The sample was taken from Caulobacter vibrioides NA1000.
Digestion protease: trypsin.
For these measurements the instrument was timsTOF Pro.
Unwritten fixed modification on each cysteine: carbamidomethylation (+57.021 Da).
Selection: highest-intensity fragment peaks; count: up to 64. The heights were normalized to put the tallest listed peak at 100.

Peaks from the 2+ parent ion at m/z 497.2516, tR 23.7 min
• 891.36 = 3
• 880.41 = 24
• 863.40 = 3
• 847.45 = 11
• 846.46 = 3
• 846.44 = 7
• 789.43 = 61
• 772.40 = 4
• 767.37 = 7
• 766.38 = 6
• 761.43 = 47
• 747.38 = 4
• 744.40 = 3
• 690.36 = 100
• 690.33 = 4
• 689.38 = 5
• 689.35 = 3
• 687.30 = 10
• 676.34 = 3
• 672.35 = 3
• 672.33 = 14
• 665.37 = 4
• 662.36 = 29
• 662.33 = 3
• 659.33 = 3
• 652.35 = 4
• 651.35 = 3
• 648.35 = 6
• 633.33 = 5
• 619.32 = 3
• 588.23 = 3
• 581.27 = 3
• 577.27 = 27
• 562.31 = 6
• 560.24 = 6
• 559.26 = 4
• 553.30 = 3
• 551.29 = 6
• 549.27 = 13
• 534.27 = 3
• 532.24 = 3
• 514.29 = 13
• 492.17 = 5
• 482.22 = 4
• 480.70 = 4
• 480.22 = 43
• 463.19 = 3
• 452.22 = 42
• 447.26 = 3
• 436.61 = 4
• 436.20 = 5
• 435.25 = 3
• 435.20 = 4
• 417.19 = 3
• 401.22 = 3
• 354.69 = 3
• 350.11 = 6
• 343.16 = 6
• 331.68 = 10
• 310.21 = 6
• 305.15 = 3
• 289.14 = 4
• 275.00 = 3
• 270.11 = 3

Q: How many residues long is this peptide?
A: 9 residues.

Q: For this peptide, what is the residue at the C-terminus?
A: It is glutamate (E).

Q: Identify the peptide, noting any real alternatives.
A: LNDHPLVGE (0.99)

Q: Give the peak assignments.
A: 690.36 b6; 789.43 b7; 761.43 a7; 480.22 b4; 452.22 a4; 662.36 a6; 577.27 b5; 880.41 y8; 514.29 y5; 846.44 b8; 343.16 b3; 560.24 b5-NH3; 766.38 y7; 633.33 y6-H2O; 559.26 b5-H2O; 772.40 b7-NH3; 289.14 b5^2; 463.19 b4-NH3; 863.40 y8-NH3; 672.35 b6-H2O; 651.35 y6

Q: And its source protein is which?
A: Acetyl ornithine aminotransferase (CCNA_03233, A0A0H3CBV1), residues 368 to 376.

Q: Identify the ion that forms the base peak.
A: m/z 690.36 = b6; the first 6 residues (LNDHPL), charge 1+.

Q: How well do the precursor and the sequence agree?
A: Referenced to the computed m/z of 497.2536, the error is -4.1 ppm.

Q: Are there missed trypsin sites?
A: No.